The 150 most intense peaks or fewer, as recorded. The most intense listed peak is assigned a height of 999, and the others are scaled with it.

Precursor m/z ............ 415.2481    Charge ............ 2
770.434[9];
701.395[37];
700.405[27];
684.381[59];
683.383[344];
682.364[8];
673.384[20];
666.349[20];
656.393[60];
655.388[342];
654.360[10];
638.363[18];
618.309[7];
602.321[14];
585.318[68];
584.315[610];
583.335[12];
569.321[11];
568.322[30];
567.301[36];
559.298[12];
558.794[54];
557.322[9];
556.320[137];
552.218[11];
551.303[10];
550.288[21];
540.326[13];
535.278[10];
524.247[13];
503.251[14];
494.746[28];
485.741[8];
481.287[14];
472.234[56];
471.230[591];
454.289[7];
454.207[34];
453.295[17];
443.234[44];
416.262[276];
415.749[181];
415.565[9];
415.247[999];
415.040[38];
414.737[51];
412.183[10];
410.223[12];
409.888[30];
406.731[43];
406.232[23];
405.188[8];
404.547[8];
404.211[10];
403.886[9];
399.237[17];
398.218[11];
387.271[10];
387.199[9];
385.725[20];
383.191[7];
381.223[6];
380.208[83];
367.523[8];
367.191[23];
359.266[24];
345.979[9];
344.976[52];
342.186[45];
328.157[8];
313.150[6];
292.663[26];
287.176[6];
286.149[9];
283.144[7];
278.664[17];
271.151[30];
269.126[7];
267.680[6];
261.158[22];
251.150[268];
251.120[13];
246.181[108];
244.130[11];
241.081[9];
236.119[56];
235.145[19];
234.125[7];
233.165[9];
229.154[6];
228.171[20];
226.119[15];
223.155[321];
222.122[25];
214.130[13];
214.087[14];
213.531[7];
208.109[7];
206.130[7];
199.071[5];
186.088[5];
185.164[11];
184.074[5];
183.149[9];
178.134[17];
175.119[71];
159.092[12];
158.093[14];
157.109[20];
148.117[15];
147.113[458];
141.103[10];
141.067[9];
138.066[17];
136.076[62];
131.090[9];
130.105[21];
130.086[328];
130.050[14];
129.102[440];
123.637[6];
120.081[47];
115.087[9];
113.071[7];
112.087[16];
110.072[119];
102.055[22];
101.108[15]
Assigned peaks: 147.113 [y1]; 246.181 [y2]; 359.266 [y3]; 673.384 [y6]; 214.130 [b2]; 342.186 [b3]; 471.230 [b4]; 236.119 [b4++]; 584.315 [b5]; 292.663 [b5++]; 683.383 [b6]; 129.102 [y1-H2O]; 130.086 [y1-NH3]; 228.171 [y2-H2O]; 229.154 [y2-NH3]; 454.207 [b4-NH3]; 443.234 [a4]; 556.320 [a5]; 655.388 [a6]; 406.731 [precursor-NH3++]; 415.247 [precursor++]; 158.093 [int(GQ-CO)]; 186.088 [int(GQ)]; 101.108 [imm(K)]; 102.055 [imm(E)]; 112.087 [imm(R-NH3)]; 130.105 [y1-H2O 13C]; 131.090 [y1-NH3 13C]; 148.117 [y1 13C]; 415.749 [precursor++ 13C]; 472.234 [b4 13C]; 557.322 [a5 13C]; 585.318 [b5 13C]; 656.393 [a6 13C]; 684.381 [b6 13C]
Putative peptide: RGQELVK (prob. 0.99)
PTMs: none
Elemental formula: C35H64N12O11
Calculated monoisotopic mass: 828.4818 Da
Backbone bonds with an ion: 6 of 6
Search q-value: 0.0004
Source protein: Spectrin beta chain, erythrocytic (Sptb, P15508)
Organism: Mus musculus
Order not shown by the fragments: none

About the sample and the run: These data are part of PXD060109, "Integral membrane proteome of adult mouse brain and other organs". The sample derives from Mus musculus. Recorded for this sample: genotype: wild type; material: heart; extract: integral membrane fraction (carbonate-extracted); time: adult. The digest was prepared with trypsin.